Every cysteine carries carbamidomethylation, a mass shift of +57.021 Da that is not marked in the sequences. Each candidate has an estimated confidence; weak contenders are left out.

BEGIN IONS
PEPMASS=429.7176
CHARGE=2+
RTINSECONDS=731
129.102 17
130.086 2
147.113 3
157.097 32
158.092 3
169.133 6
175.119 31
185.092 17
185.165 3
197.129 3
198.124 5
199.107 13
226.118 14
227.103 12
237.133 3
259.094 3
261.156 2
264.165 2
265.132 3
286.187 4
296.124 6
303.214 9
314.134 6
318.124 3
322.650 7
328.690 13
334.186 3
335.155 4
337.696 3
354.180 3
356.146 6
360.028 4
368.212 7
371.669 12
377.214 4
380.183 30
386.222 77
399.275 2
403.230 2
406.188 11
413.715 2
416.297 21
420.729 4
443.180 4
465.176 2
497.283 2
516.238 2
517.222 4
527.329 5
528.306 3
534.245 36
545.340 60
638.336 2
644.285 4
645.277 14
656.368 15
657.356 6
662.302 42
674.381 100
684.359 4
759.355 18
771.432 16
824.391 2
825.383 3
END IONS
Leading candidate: VPQQACR, probability 99%
Elemental formula: C34H59N13O11S
Precursor mass error: +3.3 ppm
Matched intensity: 29%
Bonds covered: 6 of 6
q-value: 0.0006
Measured neutral mass: 857.421 Da
Order not shown by the fragments: none
Marked peaks: 158.092 [y_1-NH3+] | 169.133 [a_2+] | 175.119 [y_1+] | 197.129 [b_2+] | 318.124 [y_2-NH3+] | 335.155 [y_2+] | 354.180 [PQQ internal] | 371.669 [y_6-NH3++] | 380.183 [y_6++] | 406.188 [y_3+] | 516.238 [y_4-H2O+] | 517.222 [y_4-NH3+] | 534.245 [y_4+] | 645.277 [y_5-NH3+] | 662.302 [y_5+] | 759.355 [y_6+]
Apparently also in the isolation window: SPEEIKR [z=2] - 185.092 [b_2+] | 303.214 [y_2+] | 314.134 [b_3+] | 416.297 [y_3+] | 443.180 [b_4+] | 545.340 [y_4+] | 674.381 [y_5+] | 684.359 [b_6+] | 771.432 [y_6+]

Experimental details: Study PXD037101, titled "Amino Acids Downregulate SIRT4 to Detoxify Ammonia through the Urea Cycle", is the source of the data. Taxon: Mus musculus. The study asks how amino acids regulate ammonia removal and shows that SIRT4 removes lysine carbamylation from ornithine transcarbamylase (OTC K307) to inactivate it. These two runs are carbamyl-lysine-enriched peptide analyses of mouse liver, used to screen for carbamylated proteins. Recorded for this sample: material: liver; extract: carbamyl-lysine peptide immunoenrichment. The digestion used trypsin. Tandem mass spectra were obtained on Orbitrap Fusion Lumos by means of HCD fragmentation.